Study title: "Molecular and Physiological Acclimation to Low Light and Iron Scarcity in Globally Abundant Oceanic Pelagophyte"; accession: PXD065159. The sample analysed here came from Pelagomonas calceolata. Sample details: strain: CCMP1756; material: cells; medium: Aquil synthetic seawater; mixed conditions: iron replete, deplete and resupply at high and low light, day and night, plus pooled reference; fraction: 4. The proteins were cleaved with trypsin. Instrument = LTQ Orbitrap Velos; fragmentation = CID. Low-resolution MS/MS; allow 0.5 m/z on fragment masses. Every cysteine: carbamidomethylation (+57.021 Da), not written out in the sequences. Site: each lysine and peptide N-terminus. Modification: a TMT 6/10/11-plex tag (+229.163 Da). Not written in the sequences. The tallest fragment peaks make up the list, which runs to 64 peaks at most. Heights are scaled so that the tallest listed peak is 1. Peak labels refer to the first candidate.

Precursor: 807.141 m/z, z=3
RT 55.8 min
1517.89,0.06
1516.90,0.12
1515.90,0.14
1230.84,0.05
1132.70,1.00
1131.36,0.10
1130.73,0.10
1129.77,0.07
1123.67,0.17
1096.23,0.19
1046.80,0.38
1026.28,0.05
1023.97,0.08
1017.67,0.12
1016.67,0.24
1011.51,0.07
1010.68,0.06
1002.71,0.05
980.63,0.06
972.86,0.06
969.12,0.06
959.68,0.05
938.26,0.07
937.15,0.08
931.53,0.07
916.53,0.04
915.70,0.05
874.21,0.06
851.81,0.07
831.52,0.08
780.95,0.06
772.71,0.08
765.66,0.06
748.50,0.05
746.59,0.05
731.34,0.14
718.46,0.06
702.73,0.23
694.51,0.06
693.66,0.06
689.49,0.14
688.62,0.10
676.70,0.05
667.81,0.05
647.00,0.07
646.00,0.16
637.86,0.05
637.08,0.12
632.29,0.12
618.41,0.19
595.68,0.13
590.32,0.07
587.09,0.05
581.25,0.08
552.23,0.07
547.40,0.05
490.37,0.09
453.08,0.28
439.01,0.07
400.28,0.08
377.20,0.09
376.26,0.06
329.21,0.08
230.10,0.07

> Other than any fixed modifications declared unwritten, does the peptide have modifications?
No.

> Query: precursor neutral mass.
The value is 2418.401 Da, the product of (m/z − 1.00728) and 3.

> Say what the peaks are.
[(329.21, "b1"), (400.28, "b2"), (453.08, "b4++"), (547.40, "b3"), (590.32, "y5"), (595.68, "b7++"), (637.08, "b8-H2O++"), (646.00, "b8++"), (702.73, "b9++"), (718.46, "y6"), (731.34, "b10++"), (831.52, "y7"), (851.81, "b12++"), (915.70, "b13++"), (937.15, "y15++"), (959.68, "y8"), (972.86, "b14++"), (1010.68, "y16++"), (1016.67, "y9"), (1017.67, "y9 13C"), (1129.77, "y10"), (1230.84, "y11"), (1515.90, "y14"), (1516.90, "y14 13C")]

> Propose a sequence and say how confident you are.
VAFKPTSTIGQLQNTVTR (secure, 99%)